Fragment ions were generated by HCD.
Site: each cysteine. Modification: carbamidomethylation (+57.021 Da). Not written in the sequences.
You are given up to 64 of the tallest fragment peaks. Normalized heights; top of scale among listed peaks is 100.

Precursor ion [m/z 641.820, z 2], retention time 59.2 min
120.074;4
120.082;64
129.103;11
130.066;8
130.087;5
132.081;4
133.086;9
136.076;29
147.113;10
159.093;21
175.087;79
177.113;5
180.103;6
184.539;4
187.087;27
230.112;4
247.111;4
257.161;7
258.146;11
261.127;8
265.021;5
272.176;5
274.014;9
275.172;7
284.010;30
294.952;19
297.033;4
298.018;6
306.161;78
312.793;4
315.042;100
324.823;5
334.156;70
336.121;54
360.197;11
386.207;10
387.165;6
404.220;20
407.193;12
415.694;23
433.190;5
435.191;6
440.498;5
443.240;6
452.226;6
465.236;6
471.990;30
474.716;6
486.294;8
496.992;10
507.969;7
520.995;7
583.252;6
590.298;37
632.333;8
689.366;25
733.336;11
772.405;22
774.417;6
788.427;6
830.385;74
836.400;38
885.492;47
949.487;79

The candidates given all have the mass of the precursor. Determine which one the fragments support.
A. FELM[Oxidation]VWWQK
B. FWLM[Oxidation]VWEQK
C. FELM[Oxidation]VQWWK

B
Matched b and y ions: 2 for A, 8 for B and 1 for C.

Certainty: secure
Fragment matches:
147.113  y1
275.172  y2
404.220  y3
590.298  y4
689.366  y5
836.400  y6
949.487  y7
334.156  b2
129.103  y1-H2O
130.087  y1-NH3
257.161  y2-H2O
258.146  y2-NH3
386.207  y3-H2O
772.405  y6-CH4SO
885.492  y7-CH4SO
306.161  a2
360.197  internal LM[Oxidation]V
433.190  internal M[Oxidation]VW
120.082  imm F
159.093  imm W